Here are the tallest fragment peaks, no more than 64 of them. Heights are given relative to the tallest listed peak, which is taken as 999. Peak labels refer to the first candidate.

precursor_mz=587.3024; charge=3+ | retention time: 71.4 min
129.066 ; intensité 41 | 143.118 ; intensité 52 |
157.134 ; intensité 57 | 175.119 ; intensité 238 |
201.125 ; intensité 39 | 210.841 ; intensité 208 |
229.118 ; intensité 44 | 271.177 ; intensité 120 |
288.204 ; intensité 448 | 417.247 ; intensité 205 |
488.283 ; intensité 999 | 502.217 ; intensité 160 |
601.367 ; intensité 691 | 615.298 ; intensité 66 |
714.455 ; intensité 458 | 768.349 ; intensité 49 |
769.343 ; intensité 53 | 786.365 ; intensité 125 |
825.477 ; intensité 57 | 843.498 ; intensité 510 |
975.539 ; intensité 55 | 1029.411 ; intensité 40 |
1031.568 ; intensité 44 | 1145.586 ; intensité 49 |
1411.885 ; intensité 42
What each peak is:
175.12  y(1)
201.13  a(2)
229.12  b(2)
271.18  y(2)-NH3
288.20  y(2)
417.25  y(3)
488.28  y(4)
502.22  b(5)
601.37  y(5)
615.30  b(6)
714.46  y(6)
768.35  b(8)-H2O
769.34  b(8)-NH3
786.37  b(8)
825.48  y(7)-H2O
843.50  y(7)
1029.41  b(10)-NH3
1031.57  y(9)
1145.59  y(10)
Proposed sequence: LDDTGINGMELIAEIR (0.99)
Chemical formula: C74H126N20O27S; Calculated mass: 1758.8822 Da; Error: +1.8 ppm; Explained intensity: 91%; Cleavages seen: 12 of 15; From protein: Probable transaldolase (tal, Q57B82); Residues: 133-148; Neutral mass: 1758.885 Da

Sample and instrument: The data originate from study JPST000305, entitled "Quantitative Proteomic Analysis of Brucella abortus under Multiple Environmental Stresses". The material is from Brucella abortus. Recorded for this sample: strain: 104-M; material: cells. Protease used: trypsin. Which instrument? Q Exactive.